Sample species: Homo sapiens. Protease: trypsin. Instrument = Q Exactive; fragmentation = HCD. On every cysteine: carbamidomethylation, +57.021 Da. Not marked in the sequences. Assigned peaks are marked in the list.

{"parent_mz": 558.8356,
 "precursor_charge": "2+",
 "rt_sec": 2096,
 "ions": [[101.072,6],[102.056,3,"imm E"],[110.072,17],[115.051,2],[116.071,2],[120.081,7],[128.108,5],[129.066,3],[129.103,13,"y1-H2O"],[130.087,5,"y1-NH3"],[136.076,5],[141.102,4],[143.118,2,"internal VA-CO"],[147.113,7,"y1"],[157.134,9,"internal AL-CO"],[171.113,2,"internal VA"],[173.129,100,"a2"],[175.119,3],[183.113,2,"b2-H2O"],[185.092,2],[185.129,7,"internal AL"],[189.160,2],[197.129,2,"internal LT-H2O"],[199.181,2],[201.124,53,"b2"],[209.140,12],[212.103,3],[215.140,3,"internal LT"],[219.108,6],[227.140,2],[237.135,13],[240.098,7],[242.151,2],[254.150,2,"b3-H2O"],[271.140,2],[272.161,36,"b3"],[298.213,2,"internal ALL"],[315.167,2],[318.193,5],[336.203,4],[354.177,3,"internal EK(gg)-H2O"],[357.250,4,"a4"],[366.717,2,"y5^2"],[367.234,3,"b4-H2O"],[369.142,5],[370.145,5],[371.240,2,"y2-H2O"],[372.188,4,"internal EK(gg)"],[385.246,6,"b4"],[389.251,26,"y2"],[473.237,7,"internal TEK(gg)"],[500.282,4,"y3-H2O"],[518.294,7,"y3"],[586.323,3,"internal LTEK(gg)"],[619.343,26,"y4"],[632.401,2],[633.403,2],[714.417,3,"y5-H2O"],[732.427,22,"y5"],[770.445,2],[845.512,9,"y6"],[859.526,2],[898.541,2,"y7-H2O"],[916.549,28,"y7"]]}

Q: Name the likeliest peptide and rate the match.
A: TVALLTEK(gg)K
ID confidence: 99%

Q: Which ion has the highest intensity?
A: The signal at m/z 173.129 is annotated a2: the first 2 residues (TV), charge 1+, minus CO.